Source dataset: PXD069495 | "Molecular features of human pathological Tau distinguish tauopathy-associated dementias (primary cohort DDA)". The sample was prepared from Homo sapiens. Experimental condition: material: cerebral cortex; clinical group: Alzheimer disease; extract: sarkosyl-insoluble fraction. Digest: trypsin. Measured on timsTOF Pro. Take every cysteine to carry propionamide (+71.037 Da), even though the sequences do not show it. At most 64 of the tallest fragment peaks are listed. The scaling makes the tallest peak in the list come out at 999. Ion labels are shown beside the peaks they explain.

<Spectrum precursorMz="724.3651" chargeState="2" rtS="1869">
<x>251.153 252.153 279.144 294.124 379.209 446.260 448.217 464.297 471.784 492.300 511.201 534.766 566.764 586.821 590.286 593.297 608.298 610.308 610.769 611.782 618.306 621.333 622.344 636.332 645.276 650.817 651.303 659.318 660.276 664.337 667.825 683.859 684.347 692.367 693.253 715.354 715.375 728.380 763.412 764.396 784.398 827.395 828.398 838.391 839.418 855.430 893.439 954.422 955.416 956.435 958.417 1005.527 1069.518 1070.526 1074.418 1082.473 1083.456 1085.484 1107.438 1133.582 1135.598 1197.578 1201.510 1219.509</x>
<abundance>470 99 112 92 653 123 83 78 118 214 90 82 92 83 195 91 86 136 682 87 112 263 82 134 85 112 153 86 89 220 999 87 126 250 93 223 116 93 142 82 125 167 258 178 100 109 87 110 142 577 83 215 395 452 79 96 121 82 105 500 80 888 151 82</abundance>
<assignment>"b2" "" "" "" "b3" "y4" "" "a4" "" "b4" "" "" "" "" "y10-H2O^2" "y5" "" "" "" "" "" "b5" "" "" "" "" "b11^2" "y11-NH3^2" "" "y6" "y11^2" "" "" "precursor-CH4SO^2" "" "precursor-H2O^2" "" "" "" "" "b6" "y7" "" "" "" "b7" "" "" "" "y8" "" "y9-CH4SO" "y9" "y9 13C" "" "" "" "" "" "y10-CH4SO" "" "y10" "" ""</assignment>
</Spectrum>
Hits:
#1 IHQIEYAM[+15.9949]EAVK (prob. 99%)
Molecular formula: C64H102N16O20S | Precursor mass error: -1.4 ppm | Protein's organism: Homo sapiens